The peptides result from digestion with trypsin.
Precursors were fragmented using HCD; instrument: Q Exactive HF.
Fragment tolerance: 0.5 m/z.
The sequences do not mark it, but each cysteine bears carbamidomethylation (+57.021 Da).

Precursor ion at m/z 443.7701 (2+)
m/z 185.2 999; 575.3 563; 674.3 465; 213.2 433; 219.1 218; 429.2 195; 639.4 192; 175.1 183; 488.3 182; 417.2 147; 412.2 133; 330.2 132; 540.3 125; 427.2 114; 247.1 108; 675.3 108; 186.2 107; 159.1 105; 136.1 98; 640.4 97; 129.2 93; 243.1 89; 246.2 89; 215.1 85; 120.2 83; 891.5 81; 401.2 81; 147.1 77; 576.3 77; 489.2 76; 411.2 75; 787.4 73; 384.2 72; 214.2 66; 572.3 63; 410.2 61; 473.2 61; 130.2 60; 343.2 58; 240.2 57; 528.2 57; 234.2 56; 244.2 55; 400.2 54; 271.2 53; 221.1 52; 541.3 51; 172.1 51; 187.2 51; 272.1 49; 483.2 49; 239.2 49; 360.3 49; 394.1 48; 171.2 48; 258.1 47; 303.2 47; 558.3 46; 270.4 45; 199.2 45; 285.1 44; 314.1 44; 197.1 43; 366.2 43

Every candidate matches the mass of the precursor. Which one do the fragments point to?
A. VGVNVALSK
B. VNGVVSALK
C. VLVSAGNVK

Option C. How many b and y ions match? 6 for A, 5 for B and 11 for C.

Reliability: 0.99
Peaks accounted for:
y1: 147.1
a2: 185.2
b2: 213.2
y2: 246.2
y3-NH3: 343.2
y3: 360.3
y4-NH3: 400.2
y4: 417.2
y5: 488.3
y5 isotope: 489.2
y6-NH3: 558.3
y6: 575.3
y6 isotope: 576.3
y7: 674.3
y7 isotope: 675.3
y8: 787.4